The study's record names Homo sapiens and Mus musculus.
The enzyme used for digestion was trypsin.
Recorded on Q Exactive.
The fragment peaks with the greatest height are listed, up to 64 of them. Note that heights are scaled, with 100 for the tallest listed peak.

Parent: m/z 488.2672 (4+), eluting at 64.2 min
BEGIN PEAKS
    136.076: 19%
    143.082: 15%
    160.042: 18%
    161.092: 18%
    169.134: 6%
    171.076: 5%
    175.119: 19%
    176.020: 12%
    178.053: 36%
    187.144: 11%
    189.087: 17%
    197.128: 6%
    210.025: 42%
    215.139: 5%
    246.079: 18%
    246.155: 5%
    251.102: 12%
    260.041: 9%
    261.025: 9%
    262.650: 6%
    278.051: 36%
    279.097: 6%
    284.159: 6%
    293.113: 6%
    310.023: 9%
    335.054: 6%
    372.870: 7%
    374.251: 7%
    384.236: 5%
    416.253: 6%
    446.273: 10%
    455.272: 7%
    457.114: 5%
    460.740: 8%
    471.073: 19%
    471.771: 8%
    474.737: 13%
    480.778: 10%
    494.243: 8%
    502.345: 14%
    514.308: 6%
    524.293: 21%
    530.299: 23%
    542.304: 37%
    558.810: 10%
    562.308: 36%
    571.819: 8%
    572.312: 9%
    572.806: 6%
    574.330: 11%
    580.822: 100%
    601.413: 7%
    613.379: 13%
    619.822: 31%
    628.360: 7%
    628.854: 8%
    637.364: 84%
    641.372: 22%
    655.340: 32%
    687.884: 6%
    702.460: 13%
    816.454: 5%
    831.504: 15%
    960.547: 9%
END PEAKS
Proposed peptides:
1. VRQASVADYEETVKKAR (99%)
Elemental formula: C83H140N26O28
Calculated mass: 1949.0330 Da
Share of listed intensity explained: 35%
Bonds covered: 14 of 16
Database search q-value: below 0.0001
Protein's organism: Homo sapiens
Observed mass: 1949.040 Da
Residues whose order the peaks leave open: V1-Q3
Explained peaks: 175.119 (y1) | 246.155 (y2) | 374.251 (y3) | 502.345 (y4) | 601.413 (y5) | 702.460 (y6) | 831.504 (y7) | 416.253 (y7++) | 960.547 (y8) | 480.778 (y8++) | 562.308 (y9++) | 619.822 (y10++) | 655.340 (y11++) | 384.236 (b3) | 455.272 (b4) | 542.304 (b5) | 641.372 (b6) | 471.771 (y8-H2O++) | 524.293 (b5-H2O) | 262.650 (b5-H2O++) | 514.308 (a5) | 613.379 (a6) | 136.076 (Y immonium)